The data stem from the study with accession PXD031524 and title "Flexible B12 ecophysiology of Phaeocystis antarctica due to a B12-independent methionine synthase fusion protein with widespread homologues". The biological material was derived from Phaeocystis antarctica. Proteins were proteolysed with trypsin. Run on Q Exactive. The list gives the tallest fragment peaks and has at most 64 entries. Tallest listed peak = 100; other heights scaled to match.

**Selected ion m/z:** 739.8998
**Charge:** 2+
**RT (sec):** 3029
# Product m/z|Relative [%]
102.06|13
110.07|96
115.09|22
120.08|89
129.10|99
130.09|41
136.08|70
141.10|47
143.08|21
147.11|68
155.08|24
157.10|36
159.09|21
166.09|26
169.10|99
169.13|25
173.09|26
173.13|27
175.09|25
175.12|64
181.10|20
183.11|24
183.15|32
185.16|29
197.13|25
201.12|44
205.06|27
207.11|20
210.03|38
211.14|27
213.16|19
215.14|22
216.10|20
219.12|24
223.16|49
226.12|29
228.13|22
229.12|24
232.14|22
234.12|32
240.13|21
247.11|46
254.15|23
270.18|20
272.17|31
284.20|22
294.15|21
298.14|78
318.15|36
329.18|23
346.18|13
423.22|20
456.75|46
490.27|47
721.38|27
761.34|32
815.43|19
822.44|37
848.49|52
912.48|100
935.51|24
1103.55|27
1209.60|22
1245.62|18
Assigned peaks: y(1)+ (147.11) | y(2)+ (294.15) | y(4)+ (490.27) | y(7)+ (815.43) | y(8)+ (912.48) | y(8)++ (456.75) | y(11)+ (1209.60) | b(2)+ (157.10) | b(3)+ (270.18) | y(1)-NH3+ (130.09) | y(8)-CH4SO+ (848.49) | a(2)+ (129.10) | internal PAE (298.14) | internal EPPV (423.22) | E immonium (102.06)
Peptide candidates:
- GVLPAEPPVEPVM(+15.99)K (prob. 0.99)
Modified residues: oxidation on M13
Error: -0.0 ppm
Explained intensity: 30%
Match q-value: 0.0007
Source protein: (d)CMP kinase (PANT1444_LOCUS16322, A0A7S0HVR3)
Protein's organism: Phaeocystis antarctica
Precursor neutral mass: 1477.785 Da